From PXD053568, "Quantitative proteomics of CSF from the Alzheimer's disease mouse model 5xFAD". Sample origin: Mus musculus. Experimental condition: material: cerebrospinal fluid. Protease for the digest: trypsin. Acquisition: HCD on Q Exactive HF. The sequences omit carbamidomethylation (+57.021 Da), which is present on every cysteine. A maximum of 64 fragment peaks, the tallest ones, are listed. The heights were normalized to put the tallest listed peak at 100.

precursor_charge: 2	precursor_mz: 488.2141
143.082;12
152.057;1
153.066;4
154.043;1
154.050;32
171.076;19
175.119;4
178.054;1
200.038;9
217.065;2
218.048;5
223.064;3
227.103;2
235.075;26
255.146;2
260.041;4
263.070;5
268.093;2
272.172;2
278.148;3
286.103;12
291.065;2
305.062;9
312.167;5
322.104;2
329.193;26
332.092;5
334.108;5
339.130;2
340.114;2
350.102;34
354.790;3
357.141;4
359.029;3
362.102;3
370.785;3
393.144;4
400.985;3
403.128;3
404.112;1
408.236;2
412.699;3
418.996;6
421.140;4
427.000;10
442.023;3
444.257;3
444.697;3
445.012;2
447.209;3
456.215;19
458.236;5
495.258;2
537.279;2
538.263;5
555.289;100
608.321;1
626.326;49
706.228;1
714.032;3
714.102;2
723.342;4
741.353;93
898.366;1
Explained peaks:
mz,ion
175.119,y1
272.172,y2
329.193,y3
458.236,y4
555.289,y5
278.148,y5^2+
626.326,y6
741.353,y7
444.697,y8^2+
235.075,b2
350.102,b3
421.140,b4
255.146,y2-17
312.167,y3-17
537.279,y5-18
538.263,y5-17
608.321,y6-18
723.342,y7-18
412.699,y8-64^2+
171.076,b2-64
217.065,b2-18
286.103,b3-64
332.092,b3-18
357.141,b4-64
403.128,b4-18
322.104,a3
393.144,a4
456.215,parent-64^2+
227.103,int(PE)
263.070,int(M(+15.99)D)
334.108,int(M(+15.99)DA)
Putative IDs:
1) SM(+15.99)DAPEGPR	high, 99%
Chemical formula: C38H62N12O16S; Bond coverage: 8 of 8; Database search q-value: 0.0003; Organism: Mus musculus; Order not shown by the fragments: none